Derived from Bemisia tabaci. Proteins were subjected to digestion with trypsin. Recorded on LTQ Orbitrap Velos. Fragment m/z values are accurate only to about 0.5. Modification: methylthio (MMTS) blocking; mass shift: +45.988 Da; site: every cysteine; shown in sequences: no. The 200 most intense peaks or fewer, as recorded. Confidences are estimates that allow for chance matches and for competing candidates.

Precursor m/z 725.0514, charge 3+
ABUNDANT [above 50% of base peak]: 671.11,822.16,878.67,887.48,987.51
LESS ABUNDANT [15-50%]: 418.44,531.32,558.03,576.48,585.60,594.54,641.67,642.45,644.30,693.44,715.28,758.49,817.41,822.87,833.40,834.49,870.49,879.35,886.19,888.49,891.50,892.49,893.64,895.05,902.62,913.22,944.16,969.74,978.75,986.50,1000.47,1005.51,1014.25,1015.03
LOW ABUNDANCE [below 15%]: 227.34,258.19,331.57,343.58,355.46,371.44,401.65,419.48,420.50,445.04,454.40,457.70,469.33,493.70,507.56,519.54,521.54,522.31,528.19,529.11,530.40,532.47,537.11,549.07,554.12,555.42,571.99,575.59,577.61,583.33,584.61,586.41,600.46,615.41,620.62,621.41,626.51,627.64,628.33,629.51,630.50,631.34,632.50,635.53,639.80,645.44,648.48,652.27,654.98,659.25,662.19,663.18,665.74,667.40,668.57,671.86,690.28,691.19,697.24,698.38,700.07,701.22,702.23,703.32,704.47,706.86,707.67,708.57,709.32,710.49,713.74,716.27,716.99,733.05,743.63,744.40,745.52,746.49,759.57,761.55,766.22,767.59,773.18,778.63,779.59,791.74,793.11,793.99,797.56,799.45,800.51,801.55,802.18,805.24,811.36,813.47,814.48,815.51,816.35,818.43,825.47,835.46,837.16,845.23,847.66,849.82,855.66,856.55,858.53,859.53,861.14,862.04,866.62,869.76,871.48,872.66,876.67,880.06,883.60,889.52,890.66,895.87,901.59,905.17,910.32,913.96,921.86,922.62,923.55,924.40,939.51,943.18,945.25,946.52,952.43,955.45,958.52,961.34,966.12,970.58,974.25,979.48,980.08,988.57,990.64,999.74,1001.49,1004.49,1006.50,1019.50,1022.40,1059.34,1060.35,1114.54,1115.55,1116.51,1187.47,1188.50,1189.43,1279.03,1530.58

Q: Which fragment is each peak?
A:
  258.19 b3
  530.40 b10^2
  531.32 y5
  532.47 y5 M+1
  558.03 y10^2
  594.54 b11^2
  644.30 y6 or b12^2
  671.11 y12^2
  758.49 y7
  759.57 y7 M+1
  816.35 b8-17
  822.16 b15^2
  833.40 b8
  870.49 y8-17
  871.48 y8-17 M+1
  878.67 b16^2
  887.48 y8
  888.49 y8 M+1
  921.86 b17^2
  958.52 y17^2
  986.50 y9
  987.51 y18^2
  1014.25 b19^2
  1059.34 b10
  1060.35 b10 M+1
  1114.54 y10
  1187.47 b11

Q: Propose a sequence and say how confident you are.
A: SIGISNFNPEQVENILSIAK, probability 99%

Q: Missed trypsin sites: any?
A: Missed cleavages: none.

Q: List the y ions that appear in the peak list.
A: y5, y7, y8, y9, y10, y12, y17 and y18.